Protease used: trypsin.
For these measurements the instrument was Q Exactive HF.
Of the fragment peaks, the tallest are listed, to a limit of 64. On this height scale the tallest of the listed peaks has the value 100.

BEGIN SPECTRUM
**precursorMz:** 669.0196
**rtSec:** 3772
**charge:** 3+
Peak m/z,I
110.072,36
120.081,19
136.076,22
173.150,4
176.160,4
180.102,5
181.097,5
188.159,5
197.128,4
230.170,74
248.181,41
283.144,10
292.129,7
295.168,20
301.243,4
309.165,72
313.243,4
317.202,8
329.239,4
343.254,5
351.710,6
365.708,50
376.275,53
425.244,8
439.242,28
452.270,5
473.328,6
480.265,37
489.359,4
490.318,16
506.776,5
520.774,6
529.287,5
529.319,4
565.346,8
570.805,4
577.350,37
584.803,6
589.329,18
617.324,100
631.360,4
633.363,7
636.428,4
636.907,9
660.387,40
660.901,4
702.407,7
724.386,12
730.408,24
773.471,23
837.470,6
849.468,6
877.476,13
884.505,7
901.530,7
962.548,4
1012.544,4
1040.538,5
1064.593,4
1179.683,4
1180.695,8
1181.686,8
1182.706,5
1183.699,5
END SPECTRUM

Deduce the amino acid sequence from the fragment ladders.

The precursor ion (m/z 669.0196, charge 3+) has a neutral mass of 2004.037 Da.

y-ion ladder, read starting at the C-terminus, from H2O plus a proton (19.018):
y1 376.275: +357.257 = K(+229.16)
y2 490.318: +114.043 = N
y3 577.350: +87.032 = S
y4 724.386: +147.036 = M(+15.99)
y5 837.470: +113.084 = L/I
Intact peptide (MH+) less the final y ion: 1167.57 = a gap, not read here

Here is the b series, read from the N-terminus and starting from a proton (1.007):
b1 317.202: +316.195 = S with the terminal +229.16
b2 480.265: +163.063 = Y
b3 617.324: +137.059 = H
b4 730.408: +113.084 = L/I
b5 877.476: +147.068 = F
b6 1040.538: +163.062 = Y

The complement of y 837.470 lies 128.04 from b 1040.538: Q

The matched peptide reads [TMT6plex]-SYHIFYQIM[Oxidation]SNK[TMT6plex] and has a calculated mass of 2004.054 Da. These steps cannot tell L from I.

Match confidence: confident
Annotated peaks: 376.28 y1, 490.32 y2, 577.35 y3, 724.39 y4, 837.47 y5, 317.20 b1, 480.27 b2, 617.32 b3, 309.17 b3^2+, 730.41 b4, 365.71 b4^2+, 877.48 b5, 439.24 b5^2+, 1040.54 b6, 520.77 b6^2+, 584.80 b7^2+, 660.39 y4-CH4SO, 773.47 y5-CH4SO, 901.53 y6-CH4SO, 1064.59 y7-CH4SO, 452.27 a2, 589.33 a3, 1012.54 a6, 292.13 YQ internal, 110.07 imm H, 120.08 imm F, 136.08 imm Y, 230.17 intact tag